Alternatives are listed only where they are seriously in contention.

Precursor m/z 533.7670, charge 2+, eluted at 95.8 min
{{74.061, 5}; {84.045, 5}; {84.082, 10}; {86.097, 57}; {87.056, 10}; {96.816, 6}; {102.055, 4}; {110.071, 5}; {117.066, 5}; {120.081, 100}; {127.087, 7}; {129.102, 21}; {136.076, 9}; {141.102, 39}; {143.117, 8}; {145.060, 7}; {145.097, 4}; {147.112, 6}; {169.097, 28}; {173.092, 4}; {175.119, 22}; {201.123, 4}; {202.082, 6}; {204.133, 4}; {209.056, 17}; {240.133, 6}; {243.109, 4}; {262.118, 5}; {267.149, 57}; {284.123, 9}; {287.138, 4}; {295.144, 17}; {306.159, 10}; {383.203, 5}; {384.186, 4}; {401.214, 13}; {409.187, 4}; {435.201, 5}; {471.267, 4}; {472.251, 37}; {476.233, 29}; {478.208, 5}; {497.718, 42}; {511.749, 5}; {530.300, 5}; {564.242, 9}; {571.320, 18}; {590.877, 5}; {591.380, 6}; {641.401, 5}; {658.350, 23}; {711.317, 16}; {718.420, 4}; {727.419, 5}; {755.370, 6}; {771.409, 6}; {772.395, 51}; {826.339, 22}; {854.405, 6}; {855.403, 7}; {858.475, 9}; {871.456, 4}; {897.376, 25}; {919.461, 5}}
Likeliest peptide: FFNSVAPQ(deam)R, high, 98%
Monoisotopic mass: 1065.5243 Da | Error: -4.6 ppm | Intensity explained: 51% | Backbone bonds with an ion: 7 of 8 | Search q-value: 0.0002 | Measured neutral mass: 1065.519 Da | Order taken from the database: P7-Q8
Fragment annotation: {"87.056": "immonium N", "120.081": "immonium F", "141.102": "internal AP-CO", "169.097": "internal AP", "175.119": "y1", "202.082": "internal NS", "262.118": "internal FN", "267.149": "a2", "287.138": "y2-NH3", "295.144": "b2", "383.203": "y3-H2O", "384.186": "y3-NH3", "401.214": "y3", "409.187": "b3", "472.251": "y4", "478.208": "b4-H2O", "571.320": "y5", "658.350": "y6", "755.370": "y7-NH3", "772.395": "y7", "919.461": "y8"}

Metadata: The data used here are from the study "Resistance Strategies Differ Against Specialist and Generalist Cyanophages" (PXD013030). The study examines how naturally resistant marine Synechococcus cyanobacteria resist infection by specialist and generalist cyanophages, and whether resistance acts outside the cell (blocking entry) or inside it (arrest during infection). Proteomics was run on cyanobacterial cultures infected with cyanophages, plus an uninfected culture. Protease for the digest: trypsin. Instrument used: Q Exactive. Fragmentation used: HCD.